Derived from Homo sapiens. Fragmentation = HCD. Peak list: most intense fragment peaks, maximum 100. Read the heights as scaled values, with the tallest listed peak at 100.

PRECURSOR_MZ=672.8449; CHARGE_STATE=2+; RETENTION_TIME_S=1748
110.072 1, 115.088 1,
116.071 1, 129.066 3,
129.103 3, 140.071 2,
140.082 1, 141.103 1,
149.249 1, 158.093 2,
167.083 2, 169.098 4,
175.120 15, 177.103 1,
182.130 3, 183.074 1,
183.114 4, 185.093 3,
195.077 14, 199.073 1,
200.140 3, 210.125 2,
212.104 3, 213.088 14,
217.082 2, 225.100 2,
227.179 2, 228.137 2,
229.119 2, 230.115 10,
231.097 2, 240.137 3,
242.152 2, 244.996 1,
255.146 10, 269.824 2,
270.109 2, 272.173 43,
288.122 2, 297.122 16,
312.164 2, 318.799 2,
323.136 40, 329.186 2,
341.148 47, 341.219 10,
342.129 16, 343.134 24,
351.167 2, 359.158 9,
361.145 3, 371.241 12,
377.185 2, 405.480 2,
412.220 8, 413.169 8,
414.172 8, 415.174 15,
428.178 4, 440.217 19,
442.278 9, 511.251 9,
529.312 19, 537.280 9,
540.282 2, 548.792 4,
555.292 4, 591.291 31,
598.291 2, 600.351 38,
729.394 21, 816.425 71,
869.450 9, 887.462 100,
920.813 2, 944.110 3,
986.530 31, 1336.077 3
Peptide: ETQVASEASAVPR
Chance of being right: 0.99
Modifications: none | Chemical formula: C55H93N17O22 | Calculated mass: 1343.6681 Da | Precursor mass error: +5.3 ppm | Intensity explained: 67% | Bond coverage: 11 of 12 | Protein: Transcription factor E4F1 (E4F1, Q66K89)
Fragment matches: y1-NH3 (158.093); y1 (175.120); int SE-H2O (199.073); int QV-CO (200.140); int TQ-H2O (212.104); b2-H2O (213.088); int SE (217.082); int QV (228.137); int TQ (230.115); b2 (231.097); y2-NH3 (255.146); int ASE-H2O (270.109); y2 (272.173); int ASE (288.122); int TQV (329.186); b3-H2O (341.148); b3-NH3 (342.129); b3 (359.158); y3 (371.241); b4-H2O (440.217); y4 (442.278); b5-H2O (511.251); y5 (529.312); y11-H2O++ (548.792); b6-H2O (598.291); y6 (600.351); y7 (729.394); y8 (816.425); y9-H2O (869.450); y9 (887.462); y10 (986.530)